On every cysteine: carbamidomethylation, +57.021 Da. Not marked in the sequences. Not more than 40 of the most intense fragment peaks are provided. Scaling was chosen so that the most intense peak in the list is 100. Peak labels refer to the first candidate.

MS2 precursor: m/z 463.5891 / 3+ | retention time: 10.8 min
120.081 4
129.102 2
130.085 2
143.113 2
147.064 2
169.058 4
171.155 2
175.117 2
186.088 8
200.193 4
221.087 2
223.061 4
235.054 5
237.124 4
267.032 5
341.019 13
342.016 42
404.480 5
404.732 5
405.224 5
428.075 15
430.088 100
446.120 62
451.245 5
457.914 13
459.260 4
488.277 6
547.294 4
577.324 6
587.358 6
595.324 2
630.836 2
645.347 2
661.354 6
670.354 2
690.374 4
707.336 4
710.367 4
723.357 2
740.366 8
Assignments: y1 +R 175.117; y4 +ELA 488.277; y5 +V 587.358; y11 2+ 630.836; b8 2+ 451.245; b6-NH3 670.354; precursor-NH3 3+ 457.914; imm(F) 120.081
Possible peptides:
#1 KFKEPGDVELAR (prob. 0.90)
Molecular formula: C62H101N17O19
Precursor mass error: -0.4 ppm
Explained intensity: 11%
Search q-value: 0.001

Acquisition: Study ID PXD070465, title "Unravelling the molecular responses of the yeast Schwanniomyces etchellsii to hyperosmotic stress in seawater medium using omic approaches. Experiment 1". Conditions of this sample: organism: Schwanniomyces etchellsii; strain: CECT 11406; material: yeast cells. Digestion: trypsin. Acquisition instrument: TripleTOF 6600+.